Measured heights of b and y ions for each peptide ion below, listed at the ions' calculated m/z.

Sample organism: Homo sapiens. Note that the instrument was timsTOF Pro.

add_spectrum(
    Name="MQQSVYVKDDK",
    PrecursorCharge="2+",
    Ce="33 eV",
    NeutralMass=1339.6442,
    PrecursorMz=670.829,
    mass=np.array([260.1064, 262.1397, 377.1667, 388.1649, 505.2617, 574.2654, 604.3301, 737.3287, 767.3934, 866.4618, 953.4938, 1079.5190, 1081.5524, 1194.5459, 1209.6110]),
    RelativeIntensity=np.array([51, 51, 22, 26, 86, 66, 60, 27, 82, 100, 10, 45, 48, 65, 45]),
    assignment=["b2", "y2", "y3", "b3", "y4", "b5", "y5", "b6", "y6", "y7", "y8", "b9", "y9", "b10", "y10"]
)

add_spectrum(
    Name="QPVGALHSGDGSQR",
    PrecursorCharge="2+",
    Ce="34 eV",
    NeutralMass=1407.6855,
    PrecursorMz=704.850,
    mass=np.array([325.1870, 447.2310, 562.2580, 619.2794, 703.3886, 706.3115, 843.3704, 956.4544, 1027.4916, 1084.5131, 1183.5814, 1280.6342]),
    RelativeIntensity=np.array([75, 69, 92, 14, 39, 100, 72, 73, 62, 30, 45, 56]),
    assignment=["b3", "y4", "y5", "y6", "b7", "y7", "y8", "y9", "y10", "y11", "y12", "y13"]
)

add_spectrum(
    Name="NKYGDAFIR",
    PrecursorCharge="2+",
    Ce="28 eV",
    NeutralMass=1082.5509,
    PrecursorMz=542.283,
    mass=np.array([406.2085, 435.2714, 506.3085, 578.2569, 621.3355, 678.3569, 841.4203, 969.5153]),
    RelativeIntensity=np.array([33, 100, 45, 58, 12, 73, 97, 54]),
    assignment=["b3", "y3", "y4", "b5", "y5", "y6", "y7", "y8"]
)